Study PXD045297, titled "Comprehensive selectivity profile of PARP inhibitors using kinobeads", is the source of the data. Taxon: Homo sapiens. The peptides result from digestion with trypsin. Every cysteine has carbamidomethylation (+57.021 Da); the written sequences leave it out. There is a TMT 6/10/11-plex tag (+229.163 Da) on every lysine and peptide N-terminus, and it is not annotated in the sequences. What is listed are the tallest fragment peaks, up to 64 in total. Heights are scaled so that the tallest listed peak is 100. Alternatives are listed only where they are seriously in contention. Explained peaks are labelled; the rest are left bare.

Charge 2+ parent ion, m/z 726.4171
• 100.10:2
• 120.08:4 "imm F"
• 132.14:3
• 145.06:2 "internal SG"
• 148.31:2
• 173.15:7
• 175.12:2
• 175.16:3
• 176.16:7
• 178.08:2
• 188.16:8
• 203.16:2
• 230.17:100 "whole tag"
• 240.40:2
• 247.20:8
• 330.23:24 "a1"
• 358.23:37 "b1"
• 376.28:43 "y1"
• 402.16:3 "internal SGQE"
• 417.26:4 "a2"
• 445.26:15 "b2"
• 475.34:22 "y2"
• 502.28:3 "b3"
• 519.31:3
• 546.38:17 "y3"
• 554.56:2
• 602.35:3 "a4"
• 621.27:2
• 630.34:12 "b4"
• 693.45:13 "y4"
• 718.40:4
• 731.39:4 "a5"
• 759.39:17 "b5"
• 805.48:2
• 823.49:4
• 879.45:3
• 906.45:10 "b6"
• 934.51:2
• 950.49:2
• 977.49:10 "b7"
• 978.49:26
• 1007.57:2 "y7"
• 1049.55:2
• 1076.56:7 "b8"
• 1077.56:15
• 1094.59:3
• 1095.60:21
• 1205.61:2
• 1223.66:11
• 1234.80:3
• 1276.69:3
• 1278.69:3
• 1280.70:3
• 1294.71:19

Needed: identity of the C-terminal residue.
Lysine (K)

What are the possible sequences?
QSGQEFAVK
Estimated confidence: 99%

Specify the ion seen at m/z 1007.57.
The ion at m/z 1007.57 is y7, corresponding to the last 7 residues (GQEFAVK), charge 1+.

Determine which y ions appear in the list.
y1, y2, y3, y4 and y7.

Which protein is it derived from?
Ribosomal protein S6 kinase alpha-4 (RPS6KA4, O75676), residues 432 to 440.